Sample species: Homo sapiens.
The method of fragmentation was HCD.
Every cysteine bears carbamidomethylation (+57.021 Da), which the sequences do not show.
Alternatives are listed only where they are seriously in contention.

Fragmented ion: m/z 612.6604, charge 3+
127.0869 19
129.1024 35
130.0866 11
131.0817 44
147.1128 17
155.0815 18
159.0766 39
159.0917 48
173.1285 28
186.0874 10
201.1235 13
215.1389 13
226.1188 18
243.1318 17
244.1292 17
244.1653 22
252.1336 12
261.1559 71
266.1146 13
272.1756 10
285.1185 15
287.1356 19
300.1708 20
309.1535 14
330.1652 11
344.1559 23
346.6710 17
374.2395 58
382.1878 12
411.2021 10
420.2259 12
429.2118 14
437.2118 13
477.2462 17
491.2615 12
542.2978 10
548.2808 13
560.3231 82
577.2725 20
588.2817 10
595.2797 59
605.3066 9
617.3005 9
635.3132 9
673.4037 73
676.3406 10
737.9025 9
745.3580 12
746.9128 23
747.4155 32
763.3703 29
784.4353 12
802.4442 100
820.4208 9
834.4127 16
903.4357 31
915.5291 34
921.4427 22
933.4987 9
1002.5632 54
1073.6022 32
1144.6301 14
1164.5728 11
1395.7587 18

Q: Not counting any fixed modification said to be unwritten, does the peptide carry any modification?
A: Modifications to report: none.

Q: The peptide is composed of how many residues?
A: Its length is 18 residues.

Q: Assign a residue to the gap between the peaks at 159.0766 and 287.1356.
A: The spacing of 128.0590 matches glutamine (Q), whose residue mass is 128.0586.

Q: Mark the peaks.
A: 147.1128 = y1 +K; 261.1559 = y2 +N; 131.0817 = y2++; 374.2395 = y3 +L; 560.3231 = y4 +W; 673.4037 = y5 +L; 802.4442 = y6 +E; 915.5291 = y7 +L; 1002.5632 = y8 +S; 1073.6022 = y9 +A; 1144.6301 = y10 +A; 1395.7587 = y13 +PGP; 746.9128 = y14++ +P; 159.0766 = b2 +SA; 287.1356 = b3 +Q; 344.1559 = b4 +G; 595.2797 = b7 +PPG; 763.3703 = b9 +PA; 834.4127 = b10 +A; 921.4427 = b11 +S; 129.1024 = y1-H2O; 130.0866 = y1-NH3; 244.1292 = y2-NH3; 784.4353 = y6-H2O; 737.9025 = y14-H2O++; 577.2725 = b7-H2O; 745.3580 = b9-H2O; 903.4357 = b11-H2O; 127.0869 = int. GP-CO; 155.0815 = int. GP; 173.1285 = int. SL-CO; 186.0874 = int. QG; 201.1235 = int. SL; 215.1389 = int. LE-CO; 226.1188 = int. GPA; 243.1318 = int. LE; 252.1336 = int. GPP; 272.1756 = int. LW-CO; 300.1708 = int. LW; 309.1535 = int. GPPG; 330.1652 = int. SLE; 411.2021 = int. ELW-H2O; 420.2259 = int. PPGPA; 429.2118 = int. ELW; 491.2615 = int. PPGPAA; 542.2978 = int. LELW; 159.0917 = imm(W); 747.4155 = y14++ isotope

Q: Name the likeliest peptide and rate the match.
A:
1. SAQGPPGPAASLELWLNK | near certain, 99%

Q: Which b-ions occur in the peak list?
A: b2, b3, b4, b7, b9, b10 and b11.

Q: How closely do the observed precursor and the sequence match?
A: m/z calculated: 612.6599. Resulting error: +0.9 ppm.

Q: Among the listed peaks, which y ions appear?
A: y1, y2, y3, y4, y5, y6, y7, y8, y9, y10, y13 and y14.